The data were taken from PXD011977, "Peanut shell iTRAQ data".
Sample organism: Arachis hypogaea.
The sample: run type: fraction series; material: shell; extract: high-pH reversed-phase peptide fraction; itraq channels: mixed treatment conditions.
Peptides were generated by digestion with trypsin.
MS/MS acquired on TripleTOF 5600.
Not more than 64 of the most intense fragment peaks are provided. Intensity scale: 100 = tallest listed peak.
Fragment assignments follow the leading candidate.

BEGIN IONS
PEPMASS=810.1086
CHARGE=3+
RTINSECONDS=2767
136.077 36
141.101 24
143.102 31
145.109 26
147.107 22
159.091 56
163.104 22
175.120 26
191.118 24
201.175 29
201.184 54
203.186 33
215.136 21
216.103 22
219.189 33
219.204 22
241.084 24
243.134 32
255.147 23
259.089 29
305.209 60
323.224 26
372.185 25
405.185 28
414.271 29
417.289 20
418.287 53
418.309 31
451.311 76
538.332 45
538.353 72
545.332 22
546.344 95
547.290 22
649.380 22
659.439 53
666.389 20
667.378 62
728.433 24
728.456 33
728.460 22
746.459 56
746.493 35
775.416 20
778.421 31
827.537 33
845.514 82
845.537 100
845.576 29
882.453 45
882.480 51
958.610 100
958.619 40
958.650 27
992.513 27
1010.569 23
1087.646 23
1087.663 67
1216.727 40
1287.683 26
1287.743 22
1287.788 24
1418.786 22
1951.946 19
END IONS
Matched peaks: 451.31 -> y1, 538.35 -> y2, 649.38 -> y3-H2O, 659.44 -> b3, 728.46 -> b4-H2O, 746.46 -> b4, 778.42 -> y4-NH3, 827.54 -> b5-H2O, 845.54 -> b5, 882.48 -> y5, 958.62 -> b6, 1087.66 -> b7, 1287.74 -> b9, 1418.79 -> b10
Leading candidate: [iTRAQ8plex]-LQLSVLEEAMQSQESK[iTRAQ8plex] [high, 99%]
PTMs: an iTRAQ 8-plex tag on the N-terminus and an iTRAQ 8-plex tag on K16 | Chemical formula: C90[13C]14H178N26[15N]2O35S | Calculated mass: 2427.3140 Da | Matched intensity: 28% | Backbone bonds with an ion: 10 of 15 | Organism: Arachis hypogaea | Measured neutral mass: 2427.304 Da